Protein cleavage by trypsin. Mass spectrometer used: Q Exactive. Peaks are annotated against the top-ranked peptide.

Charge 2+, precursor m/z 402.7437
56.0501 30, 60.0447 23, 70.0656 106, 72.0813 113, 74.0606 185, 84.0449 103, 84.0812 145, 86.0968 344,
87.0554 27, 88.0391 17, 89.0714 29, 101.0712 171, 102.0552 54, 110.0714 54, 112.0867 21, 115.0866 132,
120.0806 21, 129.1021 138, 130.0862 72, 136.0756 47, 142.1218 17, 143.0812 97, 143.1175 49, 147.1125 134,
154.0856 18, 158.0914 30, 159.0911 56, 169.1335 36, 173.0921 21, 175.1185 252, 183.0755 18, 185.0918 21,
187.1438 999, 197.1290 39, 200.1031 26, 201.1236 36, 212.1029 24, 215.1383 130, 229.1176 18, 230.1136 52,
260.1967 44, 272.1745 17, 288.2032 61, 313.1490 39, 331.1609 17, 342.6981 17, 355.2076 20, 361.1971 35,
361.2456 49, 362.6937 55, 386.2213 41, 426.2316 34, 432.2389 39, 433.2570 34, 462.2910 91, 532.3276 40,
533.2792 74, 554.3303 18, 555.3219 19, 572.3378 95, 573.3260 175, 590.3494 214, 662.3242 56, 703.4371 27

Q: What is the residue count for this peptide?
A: Residue count: 7.

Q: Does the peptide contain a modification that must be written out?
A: The answer is no.

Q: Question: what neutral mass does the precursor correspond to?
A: 803.473 Da, from (m/z − 1.00728) × 2.

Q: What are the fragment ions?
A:
m/z 147.1125: y1
m/z 260.1967: y2
m/z 361.2456: y3
m/z 462.2910: y4
m/z 590.3494: y5
m/z 703.4371: y6
m/z 215.1383: b2
m/z 129.1021: y1-H2O
m/z 130.0862: y1-NH3
m/z 572.3378: y5-H2O
m/z 573.3260: y5-NH3
m/z 197.1290: b2-H2O
m/z 426.2316: b4-H2O
m/z 74.0606: a1
m/z 187.1438: a2
m/z 212.1029: internal QT-H2O
m/z 230.1136: internal QT
m/z 313.1490: internal QTT-H2O
m/z 331.1609: internal QTT
m/z 84.0449: imm Q-NH3
m/z 84.0812: imm K-NH3
m/z 86.0968: imm L/I
m/z 101.0712: imm Q

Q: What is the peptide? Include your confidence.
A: TLQTTIK
Match confidence: 0.99

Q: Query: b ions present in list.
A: b2.